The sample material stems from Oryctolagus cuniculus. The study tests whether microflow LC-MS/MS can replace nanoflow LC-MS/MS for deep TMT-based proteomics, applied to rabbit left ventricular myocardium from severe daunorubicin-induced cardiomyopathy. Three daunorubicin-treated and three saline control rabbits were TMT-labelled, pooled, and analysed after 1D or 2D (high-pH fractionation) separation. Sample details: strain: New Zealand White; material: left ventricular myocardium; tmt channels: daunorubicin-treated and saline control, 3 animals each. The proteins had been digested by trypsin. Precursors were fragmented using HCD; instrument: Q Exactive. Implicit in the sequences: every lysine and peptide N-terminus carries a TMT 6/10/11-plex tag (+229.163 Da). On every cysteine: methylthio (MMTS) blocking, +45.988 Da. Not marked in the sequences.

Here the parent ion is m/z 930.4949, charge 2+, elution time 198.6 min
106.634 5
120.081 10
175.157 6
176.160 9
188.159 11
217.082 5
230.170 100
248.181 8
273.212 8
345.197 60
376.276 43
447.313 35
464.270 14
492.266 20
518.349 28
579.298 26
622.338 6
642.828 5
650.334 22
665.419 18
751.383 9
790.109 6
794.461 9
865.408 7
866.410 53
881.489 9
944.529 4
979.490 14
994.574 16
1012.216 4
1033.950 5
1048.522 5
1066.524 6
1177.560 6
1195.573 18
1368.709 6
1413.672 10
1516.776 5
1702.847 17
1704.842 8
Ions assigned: y1 +K at 376.276; y2 +A at 447.313; y3 +A at 518.349; y4 +F at 665.419; y5 +E at 794.461; y6 +S at 881.489; y7 +L at 994.574; y11 at 1368.709; b1 +D at 345.197; b2 +F at 492.266; b3 +S at 579.298; b4 +A at 650.334; b5 +T at 751.383; b6 +D at 866.410; b7 +L at 979.490; b8 +S at 1066.524; b9 +E at 1195.573; b11 +FA at 1413.672; b8-18 at 1048.522; b9-18 at 1177.560; a2 at 464.270; a4 at 622.338; internal TD at 217.082; Imm-F at 120.081; whole tag at 230.170
Best hit: DFSATDLSEFAAK
ID confidence: firm
Also possible: nothing close
PTMs: only the fixed ones
Mass error: +1.8 ppm
Share of listed intensity explained: 84%
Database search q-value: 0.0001
Protein match: Acetyl-CoA acyltransferase 2 (ACAA2, A0A5F9C1N1)
Protein positions: 26-38
Species: Oryctolagus cuniculus